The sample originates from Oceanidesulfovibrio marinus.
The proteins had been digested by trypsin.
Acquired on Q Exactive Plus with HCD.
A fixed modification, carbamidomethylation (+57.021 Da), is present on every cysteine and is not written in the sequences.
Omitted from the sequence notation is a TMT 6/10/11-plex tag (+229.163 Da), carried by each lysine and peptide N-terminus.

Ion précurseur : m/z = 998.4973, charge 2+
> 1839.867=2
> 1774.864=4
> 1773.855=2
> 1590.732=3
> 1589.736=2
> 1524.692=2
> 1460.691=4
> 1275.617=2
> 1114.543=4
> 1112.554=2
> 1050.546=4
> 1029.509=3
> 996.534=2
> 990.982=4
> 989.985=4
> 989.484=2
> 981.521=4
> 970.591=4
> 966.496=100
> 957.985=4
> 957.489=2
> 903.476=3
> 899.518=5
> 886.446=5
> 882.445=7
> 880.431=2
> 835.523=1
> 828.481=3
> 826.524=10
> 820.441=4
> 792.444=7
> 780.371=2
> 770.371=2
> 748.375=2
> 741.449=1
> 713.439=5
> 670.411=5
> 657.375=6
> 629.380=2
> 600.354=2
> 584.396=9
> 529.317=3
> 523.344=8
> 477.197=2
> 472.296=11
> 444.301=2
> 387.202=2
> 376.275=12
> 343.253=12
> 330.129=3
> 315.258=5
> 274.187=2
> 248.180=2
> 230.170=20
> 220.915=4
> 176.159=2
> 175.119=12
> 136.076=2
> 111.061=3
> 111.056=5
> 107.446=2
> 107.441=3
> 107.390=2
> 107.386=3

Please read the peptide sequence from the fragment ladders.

Precursor m/z 998.4973 at 2+ works out to 1994.980 Da neutral mass.

y series, C-terminal residue first, counted from water plus a proton (19.018):
y1 175.119: +156.101 = R
y2 274.187: +99.068 = V
y? 882.445: +608.258 = a stretch of undetermined residues
y? 1029.509: +147.064 = F
y? 1524.692: +495.183 = a stretch of undetermined residues
The gap from the last y ion to the whole peptide (MH+) is 471.30, which corresponds to a mass that would fit E + L/I, after taking off the terminal +229.16

b ladder, starting at 1.007 for a proton, read from the N-terminus:
b1 343.253: +342.246 = L/I with the terminal +229.16
b2 472.296: +129.043 = E
b3 529.317: +57.021 = G
b4 657.375: +128.058 = Q
b5 820.441: +163.066 = Y
b7 1114.543: +294.102 = a mass that would fit F + M(+15.99), or M + Y

From b 820.441, y 1029.509 and the neutral mass: 147.04 = M(+15.99)

Combined: LEGQYM(+15.99)F[608.258 Da]VR. These steps give only the mass of each gap. Any L could be I.

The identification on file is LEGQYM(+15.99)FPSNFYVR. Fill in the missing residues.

Gap 608.258 -> PSNFY (608.259)
Total: 1994.976 Da calculated, 1994.980 Da from the precursor.

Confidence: 0.99
Peak identities: Y immonium at 136.076 | y1 at 175.119 | tag ion at 230.170 | y2 at 274.187 | a1 at 315.258 | b1 at 343.253 | a2 at 444.301 | b2 at 472.296 | b3 at 529.317 | a4 at 629.380 | b4 at 657.375 | a5 at 792.444 | b5 at 820.441 | y7 at 882.445 | b6-CH4SO at 903.476 | prec-CH4SO(2+) at 966.496 | prec-H2O(2+) at 989.484 | prec-NH3(2+) at 989.985 | y8 at 1029.509 | b7-CH4SO at 1050.546 | y9-CH4SO at 1112.554 | b7 at 1114.543 | y10-CH4SO at 1275.617 | y12-CH4SO at 1460.691 | y12 at 1524.692 | y13-CH4SO at 1589.736 | y13-CH4SO iso1 at 1590.732